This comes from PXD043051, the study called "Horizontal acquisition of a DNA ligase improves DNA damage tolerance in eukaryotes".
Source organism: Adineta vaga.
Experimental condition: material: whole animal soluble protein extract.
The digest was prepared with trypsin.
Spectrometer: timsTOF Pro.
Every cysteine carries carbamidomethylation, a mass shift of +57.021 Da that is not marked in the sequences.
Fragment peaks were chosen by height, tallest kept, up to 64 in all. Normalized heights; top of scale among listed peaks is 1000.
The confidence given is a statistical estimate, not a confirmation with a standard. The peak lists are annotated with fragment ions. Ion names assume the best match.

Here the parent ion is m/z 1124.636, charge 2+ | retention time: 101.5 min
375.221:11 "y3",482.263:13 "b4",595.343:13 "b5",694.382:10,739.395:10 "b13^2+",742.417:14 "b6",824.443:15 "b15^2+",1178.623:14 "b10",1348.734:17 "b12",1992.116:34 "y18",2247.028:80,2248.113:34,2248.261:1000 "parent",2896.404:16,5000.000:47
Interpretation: (ac)-TLPQLFAHIDGIEAVLILDK
Estimated confidence: 0.90
Molecular formula: C105H170N24O30 | Calculated mass: 2247.2515 Da | Cleavages seen: 9 of 19 | Protein match: Roadblock/LAMTOR2 domain-containing protein (EDS130_LOCUS1156, A0A815WLI3) | Protein positions: 2-21 | Neutral mass: 2247.257 Da